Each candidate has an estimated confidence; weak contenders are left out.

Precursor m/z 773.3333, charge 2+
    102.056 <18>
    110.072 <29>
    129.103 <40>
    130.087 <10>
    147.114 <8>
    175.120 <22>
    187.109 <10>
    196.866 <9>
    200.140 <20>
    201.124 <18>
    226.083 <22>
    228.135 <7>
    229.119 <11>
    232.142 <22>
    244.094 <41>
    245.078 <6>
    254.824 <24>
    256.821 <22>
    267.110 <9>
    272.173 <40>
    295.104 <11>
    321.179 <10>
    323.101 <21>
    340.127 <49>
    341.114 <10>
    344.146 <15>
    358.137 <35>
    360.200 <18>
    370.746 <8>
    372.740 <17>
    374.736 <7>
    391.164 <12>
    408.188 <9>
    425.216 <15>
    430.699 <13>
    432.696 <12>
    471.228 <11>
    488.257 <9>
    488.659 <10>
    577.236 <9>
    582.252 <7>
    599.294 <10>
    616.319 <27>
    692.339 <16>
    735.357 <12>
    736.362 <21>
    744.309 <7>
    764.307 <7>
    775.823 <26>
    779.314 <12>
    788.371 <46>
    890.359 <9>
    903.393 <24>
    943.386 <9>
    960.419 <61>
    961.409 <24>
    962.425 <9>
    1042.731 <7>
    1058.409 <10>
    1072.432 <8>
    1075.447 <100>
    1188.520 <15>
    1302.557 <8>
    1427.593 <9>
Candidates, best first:
  ENNIDGDGDQQQGR (confidence 99%)
PTMs: none | Elemental formula: C58H92N22O28 | Calculated mass: 1544.6451 Da | Bonds covered: 11 of 13 | Protein: Phospholipid-transporting ATPase (DNF2, A0A1D8PMY6) | Protein positions: 414-427 | Taxon: Candida albicans | Order not fixed by the main ion series: E1-N2, G8-D9
Peak assignments:
    102.056 <18> "a_1"
    110.072 <29> "unknown"
    129.103 <40> "unknown"
    130.087 <10> "unknown"
    147.114 <8> "unknown"
    175.120 <22> "y_1"
    187.109 <10> "unknown"
    196.866 <9> "unknown"
    200.140 <20> "internal NI-CO"
    201.124 <18> "internal ID-CO"
    226.083 <22> "b_2-H2O"
    228.135 <7> "internal NI"
    229.119 <11> "internal ID"
    232.142 <22> "y_2"
    244.094 <41> "b_2"
    245.078 <6> "unknown"
    254.824 <24> "unknown"
    256.821 <22> "unknown"
    267.110 <9> "unknown"
    272.173 <40> "unknown"
    295.104 <11> "unknown"
    321.179 <10> "unknown"
    323.101 <21> "unknown"
    340.127 <49> "b_3-H2O"
    341.114 <10> "b_3-NH3"
    344.146 <15> "unknown"
    358.137 <35> "b_3"
    360.200 <18> "y_3"
    370.746 <8> "unknown"
    372.740 <17> "unknown"
    374.736 <7> "unknown"
    391.164 <12> "unknown"
    408.188 <9> "unknown"
    425.216 <15> "unknown"
    430.699 <13> "unknown"
    432.696 <12> "unknown"
    471.228 <11> "b_4"
    488.257 <9> "y_4"
    488.659 <10> "unknown"
    577.236 <9> "unknown"
    582.252 <7> "unknown"
    599.294 <10> "y_5-NH3"
    616.319 <27> "y_5"
    692.339 <16> "unknown"
    735.357 <12> "unknown"
    736.362 <21> "unknown"
    744.309 <7> "unknown"
    764.307 <7> "unknown"
    775.823 <26> "unknown"
    779.314 <12> "unknown"
    788.371 <46> "y_7"
    890.359 <9> "unknown"
    903.393 <24> "y_8"
    943.386 <9> "y_9-NH3"
    960.419 <61> "y_9"
    961.409 <24> "unknown"
    962.425 <9> "unknown"
    1042.731 <7> "unknown"
    1058.409 <10> "b_10"
    1072.432 <8> "unknown"
    1075.447 <100> "y_10"
    1188.520 <15> "y_11"
    1302.557 <8> "y_12"
    1427.593 <9> "unknown"

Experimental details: This one is from Candida albicans. Recorded for this sample: material: isolated mitochondria; extract: FASP trypsin digest. Protein digestion was performed with trypsin. Spectra were acquired by HCD fragmentation; the instrument was LTQ Orbitrap Elite.